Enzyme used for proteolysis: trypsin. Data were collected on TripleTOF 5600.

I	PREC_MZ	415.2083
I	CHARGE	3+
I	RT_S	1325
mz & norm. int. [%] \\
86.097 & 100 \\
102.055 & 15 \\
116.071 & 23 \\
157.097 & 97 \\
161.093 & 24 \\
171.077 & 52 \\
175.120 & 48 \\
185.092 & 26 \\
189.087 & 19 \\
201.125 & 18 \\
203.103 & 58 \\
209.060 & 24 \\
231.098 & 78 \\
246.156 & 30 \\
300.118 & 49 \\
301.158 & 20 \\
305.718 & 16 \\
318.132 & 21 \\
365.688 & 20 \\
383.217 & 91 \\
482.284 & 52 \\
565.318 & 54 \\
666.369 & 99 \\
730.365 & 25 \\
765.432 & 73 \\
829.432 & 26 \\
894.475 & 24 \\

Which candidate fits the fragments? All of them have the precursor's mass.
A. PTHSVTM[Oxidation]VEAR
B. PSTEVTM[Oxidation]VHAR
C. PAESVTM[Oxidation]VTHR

Choose B, PSTEVTM[Oxidation]VHAR.

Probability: 99%
Peaks accounted for:
ion	m/z
y1	175.120
y2	246.156
y3	383.217
y4	482.284
y6	730.365
y6²⁺	365.688
y7	829.432
b2	185.092
y5-CH4SO	565.318
y6-CH4SO	666.369
y7-CH4SO	765.432
y8-CH4SO	894.475
a2	157.097
int. STE-H2O	300.118
int. STE	318.132
imm. E	102.055